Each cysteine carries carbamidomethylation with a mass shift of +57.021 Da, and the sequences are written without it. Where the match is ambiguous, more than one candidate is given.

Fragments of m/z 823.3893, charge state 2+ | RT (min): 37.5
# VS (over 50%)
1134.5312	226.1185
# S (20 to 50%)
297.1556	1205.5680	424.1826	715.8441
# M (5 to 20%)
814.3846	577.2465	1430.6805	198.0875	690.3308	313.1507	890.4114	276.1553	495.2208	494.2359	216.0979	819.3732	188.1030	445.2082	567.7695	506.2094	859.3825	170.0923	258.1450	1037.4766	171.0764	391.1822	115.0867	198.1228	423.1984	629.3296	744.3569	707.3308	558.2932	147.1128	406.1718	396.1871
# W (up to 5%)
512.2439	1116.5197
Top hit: QSPQAPFAELADDEK
P(correct): 0.99
Calculated mass: 1644.7631 Da; Explained intensity: 92%; Cleavages seen: 13 of 14
Matched peaks: {"147.1128": "y(1)", "188.1030": "a(2)", "198.0875": "b(2)-H2O", "198.1228": "internal-PQ-CO", "216.0979": "b(2)", "226.1185": "internal-PQ", "258.1450": "y(2)-H2O", "276.1553": "y(2)", "297.1556": "internal-PQA", "313.1507": "b(3)", "391.1822": "y(3)", "423.1984": "b(4)-H2O", "424.1826": "b(4)-NH3", "445.2082": "internal-PFAE", "494.2359": "b(5)-H2O", "495.2208": "b(5)-NH3", "506.2094": "y(4)", "512.2439": "b(5)", "558.2932": "internal-PFAEL", "567.7695": "y(10)^2+", "577.2465": "y(5)", "629.3296": "internal-PFAELA", "690.3308": "y(6)", "707.3308": "y(13)-NH3^2+", "715.8441": "y(13)^2+", "814.3846": "precursor-H2O^2+", "819.3732": "y(7)", "890.4114": "y(8)", "1037.4766": "y(9)", "1116.5197": "y(10)-H2O", "1134.5312": "y(10)", "1205.5680": "y(11)", "1430.6805": "y(13)"}

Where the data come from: Conditions of this sample: run type: standard. Fragmentation | HCD. These are synthetic peptides, not a digest.